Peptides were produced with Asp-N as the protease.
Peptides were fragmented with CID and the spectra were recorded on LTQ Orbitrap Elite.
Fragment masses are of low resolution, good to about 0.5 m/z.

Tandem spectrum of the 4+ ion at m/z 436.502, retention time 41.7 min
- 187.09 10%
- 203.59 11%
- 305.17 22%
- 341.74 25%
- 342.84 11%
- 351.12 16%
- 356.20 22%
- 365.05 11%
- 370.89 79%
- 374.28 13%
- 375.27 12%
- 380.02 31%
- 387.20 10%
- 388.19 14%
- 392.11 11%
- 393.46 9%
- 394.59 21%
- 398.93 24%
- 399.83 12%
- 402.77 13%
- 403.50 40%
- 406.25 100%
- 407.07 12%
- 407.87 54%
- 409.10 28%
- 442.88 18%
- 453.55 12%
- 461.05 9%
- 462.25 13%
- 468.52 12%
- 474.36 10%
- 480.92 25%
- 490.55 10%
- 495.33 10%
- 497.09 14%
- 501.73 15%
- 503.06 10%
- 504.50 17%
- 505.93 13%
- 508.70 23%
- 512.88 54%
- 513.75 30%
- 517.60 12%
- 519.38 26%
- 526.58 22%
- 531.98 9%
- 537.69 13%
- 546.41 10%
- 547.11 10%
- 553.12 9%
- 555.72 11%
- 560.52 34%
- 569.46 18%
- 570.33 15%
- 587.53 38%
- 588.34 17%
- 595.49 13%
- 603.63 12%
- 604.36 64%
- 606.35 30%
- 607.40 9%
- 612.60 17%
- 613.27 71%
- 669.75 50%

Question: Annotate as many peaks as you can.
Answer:
ion	m/z
a2	187.09
y3	305.17
b10(3+)	380.02
y4-18	388.19
y4	406.25
y4 13C	407.07
y5	519.38
b10-18(2+)	560.52
b10(2+)	569.46
y11(2+)	587.53
y6	606.35
y6 13C	607.40
b11(2+)	613.27
b12(2+)	669.75

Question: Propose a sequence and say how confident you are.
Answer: DVRAKPRNISSLTGTK (very high, 99%)

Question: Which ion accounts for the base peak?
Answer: m/z 406.25 is labelled y4, which refers to the last 4 residues (TGTK), charge 1+.

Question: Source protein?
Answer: Prohibitin-2 (phb2, O94550), residues 86 to 101.

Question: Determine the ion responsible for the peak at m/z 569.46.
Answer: At m/z 569.46 the ion is b10(2+), which denotes the first 10 residues (DVRAKPRNIS), charge 2+.

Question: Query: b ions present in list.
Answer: b10, b11 and b12.